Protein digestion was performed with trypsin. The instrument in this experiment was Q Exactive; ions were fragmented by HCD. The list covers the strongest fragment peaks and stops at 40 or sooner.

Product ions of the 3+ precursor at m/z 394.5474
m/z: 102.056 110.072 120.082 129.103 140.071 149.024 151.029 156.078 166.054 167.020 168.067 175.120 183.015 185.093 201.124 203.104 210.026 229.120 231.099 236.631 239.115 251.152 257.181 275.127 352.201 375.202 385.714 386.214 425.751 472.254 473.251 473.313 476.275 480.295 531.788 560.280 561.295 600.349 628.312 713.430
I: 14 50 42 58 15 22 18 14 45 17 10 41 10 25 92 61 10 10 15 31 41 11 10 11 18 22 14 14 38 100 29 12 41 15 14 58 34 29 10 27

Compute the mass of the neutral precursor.
That works out to 1180.620 Da: (m/z − 1.00728) × 3.

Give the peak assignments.
175.120  y1
375.202  y3
472.254  y4
236.631  y4++
600.349  y5
713.430  y6
425.751  y7++
476.275  y8++
231.099  b2
531.788  y9-H2O++
203.104  a2
239.115  internal TH
251.152  internal HL
352.201  internal THL
480.295  internal THLK
102.056  immonium E
110.072  immonium H

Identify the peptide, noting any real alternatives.
TETHLKPAER
Reliability: firm, 99%

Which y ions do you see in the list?
y1, y3, y4, y5, y6, y7 and y8.

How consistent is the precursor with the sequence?
The calculated m/z comes out at 394.5473, for an error of +0.3 ppm.